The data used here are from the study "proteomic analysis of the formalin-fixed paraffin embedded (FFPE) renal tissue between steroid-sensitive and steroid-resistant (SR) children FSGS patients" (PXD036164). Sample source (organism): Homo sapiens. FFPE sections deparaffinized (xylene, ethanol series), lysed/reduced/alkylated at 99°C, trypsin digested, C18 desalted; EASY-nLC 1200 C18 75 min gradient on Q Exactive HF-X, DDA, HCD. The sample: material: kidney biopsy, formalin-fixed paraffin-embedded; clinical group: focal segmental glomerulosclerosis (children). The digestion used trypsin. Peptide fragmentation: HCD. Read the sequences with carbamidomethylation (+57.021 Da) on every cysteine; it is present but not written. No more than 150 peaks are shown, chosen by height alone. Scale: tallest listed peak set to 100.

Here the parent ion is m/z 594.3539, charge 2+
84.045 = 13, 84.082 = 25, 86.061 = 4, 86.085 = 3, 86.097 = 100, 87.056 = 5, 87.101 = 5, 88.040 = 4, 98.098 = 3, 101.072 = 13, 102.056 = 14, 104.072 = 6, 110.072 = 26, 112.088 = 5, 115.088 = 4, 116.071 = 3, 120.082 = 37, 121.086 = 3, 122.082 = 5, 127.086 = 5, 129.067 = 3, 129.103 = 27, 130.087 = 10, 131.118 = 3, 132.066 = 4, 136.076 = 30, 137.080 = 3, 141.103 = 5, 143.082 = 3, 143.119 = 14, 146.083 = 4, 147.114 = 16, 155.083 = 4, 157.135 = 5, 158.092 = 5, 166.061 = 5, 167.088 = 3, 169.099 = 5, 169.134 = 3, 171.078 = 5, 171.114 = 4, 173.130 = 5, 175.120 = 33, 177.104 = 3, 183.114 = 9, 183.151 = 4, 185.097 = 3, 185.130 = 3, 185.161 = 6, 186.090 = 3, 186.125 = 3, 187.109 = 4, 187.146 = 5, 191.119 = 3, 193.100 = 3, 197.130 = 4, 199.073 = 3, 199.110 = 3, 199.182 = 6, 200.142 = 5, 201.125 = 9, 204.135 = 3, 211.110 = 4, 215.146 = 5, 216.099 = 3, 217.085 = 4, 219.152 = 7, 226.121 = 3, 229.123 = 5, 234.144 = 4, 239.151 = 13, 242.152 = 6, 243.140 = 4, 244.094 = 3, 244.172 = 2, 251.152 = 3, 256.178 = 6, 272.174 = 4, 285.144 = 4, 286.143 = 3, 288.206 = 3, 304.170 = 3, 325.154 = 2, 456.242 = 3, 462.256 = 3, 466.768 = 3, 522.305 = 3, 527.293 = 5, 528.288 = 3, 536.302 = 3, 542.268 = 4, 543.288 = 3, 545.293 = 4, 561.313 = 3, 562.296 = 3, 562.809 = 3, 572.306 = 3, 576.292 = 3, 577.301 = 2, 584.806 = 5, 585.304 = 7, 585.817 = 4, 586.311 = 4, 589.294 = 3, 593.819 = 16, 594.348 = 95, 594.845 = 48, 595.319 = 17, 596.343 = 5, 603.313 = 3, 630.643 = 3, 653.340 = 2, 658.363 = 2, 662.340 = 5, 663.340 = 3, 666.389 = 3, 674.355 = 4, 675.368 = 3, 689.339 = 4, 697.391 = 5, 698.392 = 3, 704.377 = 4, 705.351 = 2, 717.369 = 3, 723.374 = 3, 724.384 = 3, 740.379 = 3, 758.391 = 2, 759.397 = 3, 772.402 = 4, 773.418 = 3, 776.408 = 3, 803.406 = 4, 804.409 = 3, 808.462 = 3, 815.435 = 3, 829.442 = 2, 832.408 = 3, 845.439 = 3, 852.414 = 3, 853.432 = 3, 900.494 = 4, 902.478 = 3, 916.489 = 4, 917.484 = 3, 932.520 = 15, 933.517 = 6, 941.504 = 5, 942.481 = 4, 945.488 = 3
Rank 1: VRPAIEYALR [90%]
Chemical formula: C54H90N16O14
Mass error: +9.3 ppm
Intensity explained: 39%
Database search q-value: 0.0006
Stretches of unproven order: V1-R2, P3-E6, Y7-A8
Matched peaks:
| m/z | ion |
|---|---|
| 86.097 | L/I immonium |
| 594.348 | p 2+ |
| 594.845 | p 2+ M+1 |
| 175.120 | y1 |
| 136.076 | Y immonium |
| 932.520 | y8 |
| 102.056 | E immonium |
| 84.045 | E-H2O immonium |
| 239.151 | b2-NH3 |
| 256.178 | b2 |
| 933.517 | y8 M+1 |
| 158.092 | y1-NH3 |
| 87.101 | L/I immonium M+1 |
| 112.088 | R-NH3 immonium |
| 900.494 | b8 |
| 288.206 | y2 |
| 466.768 | y8 2+ |
| 666.389 | b6 |
| 536.302 | y9-NH3 2+ |
| 137.080 | Y immonium M+1 |
| 522.305 | y4 |